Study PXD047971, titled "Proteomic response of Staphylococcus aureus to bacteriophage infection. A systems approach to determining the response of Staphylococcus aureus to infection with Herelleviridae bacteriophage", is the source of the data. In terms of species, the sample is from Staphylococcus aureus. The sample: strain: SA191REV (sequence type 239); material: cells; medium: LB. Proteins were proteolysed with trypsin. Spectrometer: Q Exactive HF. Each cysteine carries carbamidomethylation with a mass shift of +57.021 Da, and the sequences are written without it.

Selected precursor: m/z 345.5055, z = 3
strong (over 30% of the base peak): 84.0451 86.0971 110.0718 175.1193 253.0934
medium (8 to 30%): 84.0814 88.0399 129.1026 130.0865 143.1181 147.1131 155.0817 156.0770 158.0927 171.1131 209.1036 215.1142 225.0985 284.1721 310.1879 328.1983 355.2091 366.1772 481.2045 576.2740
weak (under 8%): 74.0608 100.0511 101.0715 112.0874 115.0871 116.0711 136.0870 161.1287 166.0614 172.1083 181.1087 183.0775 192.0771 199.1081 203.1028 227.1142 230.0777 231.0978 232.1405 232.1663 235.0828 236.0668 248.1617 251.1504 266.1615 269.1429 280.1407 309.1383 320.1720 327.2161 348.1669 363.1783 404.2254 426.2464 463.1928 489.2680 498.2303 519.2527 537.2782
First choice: DHLDQAAHK
Certainty: 99%
Molecular formula: C43H67N15O15; Share of listed intensity explained: 47%; Bond coverage: 7 of 8; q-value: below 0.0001; Observed mass: 1033.495 Da
Explained peaks:
* 147.1131 = y1 +K
* 74.0608 = y1 2+
* 284.1721 = y2 +H
* 355.2091 = y3 +A
* 426.2464 = y4 +A
* 253.0934 = b2 +DH
* 366.1772 = b3 +L
* 481.2045 = b4 +D
* 129.1026 = y1-H2O
* 130.0865 = y1-NH3
* 266.1615 = y2-H2O
* 537.2782 = y5-NH3
* 269.1429 = y5-NH3 2+
* 235.0828 = b2-H2O
* 348.1669 = b3-H2O
* 463.1928 = b4-H2O
* 88.0399 = a1
* 225.0985 = a2
* 280.1407 = internal-AAH
* 84.0451 = Imm-Q-NH3
* 84.0814 = Imm-K-NH3
* 86.0971 = Imm-L/I
* 101.0715 = Imm-Q
* 110.0718 = Imm-H